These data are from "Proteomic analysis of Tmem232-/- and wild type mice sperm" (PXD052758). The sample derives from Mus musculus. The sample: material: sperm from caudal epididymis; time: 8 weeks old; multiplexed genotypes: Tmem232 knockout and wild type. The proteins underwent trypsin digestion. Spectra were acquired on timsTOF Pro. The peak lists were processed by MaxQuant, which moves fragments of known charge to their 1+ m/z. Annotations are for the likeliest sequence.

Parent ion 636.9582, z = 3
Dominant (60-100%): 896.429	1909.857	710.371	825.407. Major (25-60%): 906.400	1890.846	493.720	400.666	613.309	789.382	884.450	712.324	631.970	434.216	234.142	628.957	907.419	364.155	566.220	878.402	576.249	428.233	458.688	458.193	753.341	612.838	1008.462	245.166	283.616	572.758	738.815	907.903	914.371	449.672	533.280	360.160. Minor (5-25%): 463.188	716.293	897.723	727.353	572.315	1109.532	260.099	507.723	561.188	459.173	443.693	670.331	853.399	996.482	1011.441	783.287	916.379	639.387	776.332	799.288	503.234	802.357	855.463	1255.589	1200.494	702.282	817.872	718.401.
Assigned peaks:
896.429,y8
710.371,y6
825.407,y7
906.400,y16++
400.666,b7++
234.142,y2
566.220,b5
283.616,b5++
914.371,b8
1109.532,y10
1255.589,y11-NH3
First choice: PDDTHAYNVADFESLSK
Match probability: 0.99
Molecular formula: C83H121N21O31
Calculated mass: 1907.8537 Da
Intensity explained: 27%
Bonds covered: 8 of 16
Measured neutral mass: 1907.853 Da
Specificity: one end was not made by the enzyme